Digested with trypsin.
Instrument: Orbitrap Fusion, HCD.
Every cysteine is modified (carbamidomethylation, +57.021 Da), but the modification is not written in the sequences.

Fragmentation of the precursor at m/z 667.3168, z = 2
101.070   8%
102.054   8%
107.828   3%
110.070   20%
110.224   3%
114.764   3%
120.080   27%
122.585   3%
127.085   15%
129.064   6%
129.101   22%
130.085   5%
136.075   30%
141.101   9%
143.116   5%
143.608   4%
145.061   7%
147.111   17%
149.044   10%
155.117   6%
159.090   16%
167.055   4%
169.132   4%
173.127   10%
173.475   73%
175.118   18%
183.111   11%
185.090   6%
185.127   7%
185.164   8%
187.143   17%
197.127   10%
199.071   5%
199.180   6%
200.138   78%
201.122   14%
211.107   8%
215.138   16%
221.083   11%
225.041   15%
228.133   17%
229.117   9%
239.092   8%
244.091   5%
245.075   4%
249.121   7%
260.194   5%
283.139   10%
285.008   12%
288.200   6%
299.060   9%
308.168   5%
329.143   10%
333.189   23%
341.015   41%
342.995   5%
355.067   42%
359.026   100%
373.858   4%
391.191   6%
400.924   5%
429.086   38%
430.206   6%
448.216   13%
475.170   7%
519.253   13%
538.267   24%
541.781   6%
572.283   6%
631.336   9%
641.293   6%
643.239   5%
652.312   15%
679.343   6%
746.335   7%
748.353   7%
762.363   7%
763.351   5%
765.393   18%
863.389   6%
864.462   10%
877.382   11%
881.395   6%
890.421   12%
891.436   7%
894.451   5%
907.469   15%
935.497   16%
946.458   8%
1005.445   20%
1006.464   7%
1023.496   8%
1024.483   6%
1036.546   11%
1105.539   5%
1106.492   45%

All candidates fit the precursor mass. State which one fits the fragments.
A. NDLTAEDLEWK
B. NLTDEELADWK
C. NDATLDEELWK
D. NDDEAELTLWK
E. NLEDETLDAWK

Candidate B: NLTDEELADWK. Matched b and y ion counts: 3 for A, 8 for B, 2 for C, 2 for D and 5 for E.

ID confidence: 99%
Fragment ions: {"200.138": "a2+", "1106.492": "y9+", "333.189": "y2+", "129.101": "y1-H2O+", "1005.445": "y8+", "228.133": "b2+", "147.111": "y1+", "159.090": "immonium W", "448.216": "y3+", "519.253": "y4+", "890.421": "y7+", "102.054": "immonium E", "211.107": "b2-NH3+", "430.206": "y3-H2O+", "130.085": "y1-NH3+"}